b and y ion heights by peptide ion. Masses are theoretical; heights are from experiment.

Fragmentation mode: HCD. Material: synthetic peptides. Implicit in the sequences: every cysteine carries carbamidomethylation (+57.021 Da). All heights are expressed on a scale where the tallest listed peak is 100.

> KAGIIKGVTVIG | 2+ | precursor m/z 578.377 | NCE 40
189.123 100% <y2>; 200.139 28% <b2>; 257.161 12% <b3>; 370.245 66% <b4>; 384.261 12% <b8++>; 434.784 9% <b9++>; 483.329 77% <b5>; 484.319 15% <b10++>; 611.424 52% <b6>; 668.445 26% <b7>;
767.514 48% <b8>; 868.561 33% <b9>; 967.630 45% <b10>

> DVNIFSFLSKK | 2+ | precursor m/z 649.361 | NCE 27
147.113 6% <y1>; 215.103 32% <b2>; 275.208 4% <y2>; 329.146 78% <b3>; 362.240 10% <y3>; 428.750 1% <y7++>; 442.230 22% <b4>; 475.324 5% <y4>; 485.292 2% <y8++>; 542.313 58% <y9++>;
589.298 3% <b5>; 591.848 13% <y10++>; 622.392 7% <y5>; 676.330 1% <b6>; 709.424 30% <y6>; 823.398 1% <b7>; 856.493 100% <y7>; 936.483 2% <b8>; 969.577 23% <y8>; 1023.515 1% <b9>;
1083.620 36% <y9>

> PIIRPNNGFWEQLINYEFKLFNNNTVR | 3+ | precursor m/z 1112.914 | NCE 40
175.119 100% <y1>; 211.144 45% <b2>; 324.228 18% <b3>; 480.329 37% <b4>; 489.278 20% <y4>; 603.321 15% <y5>; 691.425 18% <b6>; 717.364 17% <y6>; 864.432 41% <y7>; 977.516 54% <y8>;
978.510 31% <b16++>; 1009.558 20% <b9>; 1105.611 22% <y9>; 1252.680 20% <y10>; 1324.680 18% <b11>; 1381.722 22% <y11>; 1658.828 25% <y13>

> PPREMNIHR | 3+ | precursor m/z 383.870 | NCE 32
175.119 63% <y1>; 195.113 4% <b2>; 240.632 3% <b4++>; 312.178 13% <y2>; 363.174 3% <b6++>; 425.262 4% <y3>; 478.248 6% <y7++>; 526.775 100% <y8++>; 539.305 5% <y4>; 670.345 7% <y5>;
725.340 5% <b6>; 799.388 8% <y6>